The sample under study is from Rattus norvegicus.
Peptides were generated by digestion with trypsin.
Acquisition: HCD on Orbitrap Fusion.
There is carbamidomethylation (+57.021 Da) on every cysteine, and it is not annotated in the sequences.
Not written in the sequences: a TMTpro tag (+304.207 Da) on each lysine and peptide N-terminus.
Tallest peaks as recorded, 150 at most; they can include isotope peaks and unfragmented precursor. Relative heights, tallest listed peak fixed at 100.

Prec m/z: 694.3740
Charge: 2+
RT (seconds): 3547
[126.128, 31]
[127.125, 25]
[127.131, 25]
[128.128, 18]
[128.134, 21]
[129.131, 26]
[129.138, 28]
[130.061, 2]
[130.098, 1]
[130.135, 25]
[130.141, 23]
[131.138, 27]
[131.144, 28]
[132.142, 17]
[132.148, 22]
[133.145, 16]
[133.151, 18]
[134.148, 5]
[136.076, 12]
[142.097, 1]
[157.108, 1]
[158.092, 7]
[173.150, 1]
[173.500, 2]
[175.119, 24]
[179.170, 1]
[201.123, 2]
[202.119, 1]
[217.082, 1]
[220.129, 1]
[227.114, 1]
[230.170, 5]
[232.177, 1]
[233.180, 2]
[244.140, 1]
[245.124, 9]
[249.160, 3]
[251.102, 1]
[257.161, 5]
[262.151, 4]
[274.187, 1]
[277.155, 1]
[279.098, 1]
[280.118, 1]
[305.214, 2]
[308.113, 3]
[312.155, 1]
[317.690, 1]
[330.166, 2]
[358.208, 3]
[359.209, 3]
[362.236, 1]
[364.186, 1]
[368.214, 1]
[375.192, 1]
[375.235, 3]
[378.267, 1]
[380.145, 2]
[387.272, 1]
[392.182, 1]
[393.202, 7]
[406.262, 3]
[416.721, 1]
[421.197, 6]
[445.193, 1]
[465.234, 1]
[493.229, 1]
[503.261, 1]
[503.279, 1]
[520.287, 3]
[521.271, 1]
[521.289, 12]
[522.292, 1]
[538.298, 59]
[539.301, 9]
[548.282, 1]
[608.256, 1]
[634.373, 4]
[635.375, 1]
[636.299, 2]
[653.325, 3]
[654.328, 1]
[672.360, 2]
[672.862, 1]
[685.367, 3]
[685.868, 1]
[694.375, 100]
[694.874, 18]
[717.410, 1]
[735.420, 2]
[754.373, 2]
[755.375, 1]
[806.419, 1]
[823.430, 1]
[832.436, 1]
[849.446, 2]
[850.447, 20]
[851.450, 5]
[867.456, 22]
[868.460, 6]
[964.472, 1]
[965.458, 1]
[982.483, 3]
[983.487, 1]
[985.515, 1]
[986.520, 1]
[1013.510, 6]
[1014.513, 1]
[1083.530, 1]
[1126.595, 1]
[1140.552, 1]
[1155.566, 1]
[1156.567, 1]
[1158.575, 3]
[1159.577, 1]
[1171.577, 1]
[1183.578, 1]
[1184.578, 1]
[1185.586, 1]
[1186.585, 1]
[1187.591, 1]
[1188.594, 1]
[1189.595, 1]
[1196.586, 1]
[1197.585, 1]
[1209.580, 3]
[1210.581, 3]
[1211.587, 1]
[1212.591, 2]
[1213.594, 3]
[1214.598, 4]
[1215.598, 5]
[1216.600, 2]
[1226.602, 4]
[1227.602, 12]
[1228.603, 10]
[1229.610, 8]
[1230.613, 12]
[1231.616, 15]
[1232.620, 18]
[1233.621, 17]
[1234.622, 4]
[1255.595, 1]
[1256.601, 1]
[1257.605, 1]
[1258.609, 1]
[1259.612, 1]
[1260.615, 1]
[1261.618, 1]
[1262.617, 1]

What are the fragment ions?
reporter 126.13
reporter 127.13
reporter 127.13
reporter 128.13
reporter 128.13
reporter 129.13
reporter 129.14
reporter 130.14
reporter 130.14
reporter 131.14
reporter 131.14
reporter 132.14
reporter 132.15
reporter 133.15
reporter 133.15
reporter 134.15
Y immonium 136.08
y_1-H2O 157.11
y_1-NH3 158.09
y_1 175.12
LS internal 201.12
TD internal 217.08
y_2-H2O 244.14
y_2-NH3 245.12
YL-CO internal 249.16
DY-CO internal 251.10
y_2 262.15
YL internal 277.16
DY internal 279.10
cleaved tag 305.21
DLT-H2O internal 312.16
DLT internal 330.17
y_3-NH3 358.21
YLS internal 364.19
y_3 375.24
a_1 378.27
TDY internal 380.15
DYL internal 392.18
b_1 406.26
DLTD internal 445.19
LTDY internal 493.23
b_2-H2O 503.28
y_4-H2O 520.29
y_4-NH3 521.27
b_2 521.29
b_2 M+1 522.29
y_4 538.30
y_4 M+1 539.30
b_3 634.37
b_3 M+1 635.38
y_5-NH3 636.30
y_5 653.33
y_5 M+1 654.33
prec-H2O++ 685.37
prec-H2O++ M+1 685.87
prec++ 694.38
prec++ M+1 694.87
b_4-H2O 717.41
b_4 735.42
y_6 754.37
y_6 M+1 755.38
b_5-H2O 832.44
y_7-H2O 849.45
b_5 850.45
b_5 M+1 851.45
y_7 867.46
y_7 M+1 868.46
y_8-H2O 964.47
y_8-NH3 965.46
y_8 982.48
y_8 M+1 983.49
a_6 985.52
a_6 M+1 986.52
b_6 1013.51
b_6 M+1 1014.51
b_7 1126.60

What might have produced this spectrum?
TDLTDYLSR
Probability: 99%
Competing matches: n/a

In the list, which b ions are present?
b1, b2, b3, b4, b5, b6 and b7.